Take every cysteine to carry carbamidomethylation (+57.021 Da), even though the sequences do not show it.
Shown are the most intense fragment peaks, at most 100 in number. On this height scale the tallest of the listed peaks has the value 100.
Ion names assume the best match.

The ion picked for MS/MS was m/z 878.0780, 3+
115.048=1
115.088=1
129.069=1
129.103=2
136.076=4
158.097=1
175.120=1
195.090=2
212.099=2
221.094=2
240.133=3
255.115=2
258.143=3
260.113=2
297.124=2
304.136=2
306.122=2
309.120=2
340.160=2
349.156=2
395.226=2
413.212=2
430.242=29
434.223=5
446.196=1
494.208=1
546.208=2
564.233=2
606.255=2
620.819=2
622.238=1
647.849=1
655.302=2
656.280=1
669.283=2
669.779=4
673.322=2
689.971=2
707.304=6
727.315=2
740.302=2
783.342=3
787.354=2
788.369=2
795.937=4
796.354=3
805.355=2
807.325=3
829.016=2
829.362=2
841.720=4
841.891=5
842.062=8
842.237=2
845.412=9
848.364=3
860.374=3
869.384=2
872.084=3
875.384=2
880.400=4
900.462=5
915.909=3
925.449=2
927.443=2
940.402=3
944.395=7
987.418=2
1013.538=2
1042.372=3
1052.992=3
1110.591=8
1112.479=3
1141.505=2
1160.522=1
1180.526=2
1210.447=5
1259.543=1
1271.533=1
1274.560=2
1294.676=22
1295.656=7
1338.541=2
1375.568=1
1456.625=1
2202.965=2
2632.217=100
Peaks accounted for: 175.12 y(1) +R | 430.24 y(4) +PAS | 673.32 y(7) +GAD | 787.35 y(8) +N | 900.46 y(9) +L | 1013.54 y(10) +I | 1110.59 y(11) +P | 1294.68 y(13) +PS | 647.85 y(13)^2 | 795.94 y(16)^2 +PAK | 875.38 b(7) | 1042.37 b(8) +S[+79.9663] | 1210.45 b(10) +PA | 1338.54 b(11) +K | 669.78 b(11)^2 | 2202.97 b(20) | 413.21 y(4)-NH3 | 927.44 y(18)-H2O^2 | 944.40 b(8)-H3PO4 | 1112.48 b(10)-H3PO4 | 1274.56 b(11)-CH4SO | 1052.99 b(20)-H3PO4^2 | 1141.51 b(21)-H2O^2 | 845.41 p-H3PO4^3 | 872.08 p-H2O^3 | 2632.22 p | 395.23 internal PSPI
Top candidate: M[+15.9949]DNLDRNS[+79.9663]PAKPSPILNGADPASR - 0.90
Modifications: oxidation on M1 and phosphorylation on S8
Precursor mass error: +0.4 ppm
Explained intensity: 61%
Neutral mass: 2631.212 Da
Order taken from the database: M1-N7, P9-A10, P12-S13, G18-D20, P21-S23

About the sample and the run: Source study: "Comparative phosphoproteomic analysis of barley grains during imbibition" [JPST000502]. Experimental condition: organism: Hordeum vulgare; strain: Golden Promise; material: embryo; extract: phosphopeptide enrichment (HAMMOC, titania). Digestion of the proteins employed trypsin. Acquisition was done on TripleTOF 5600.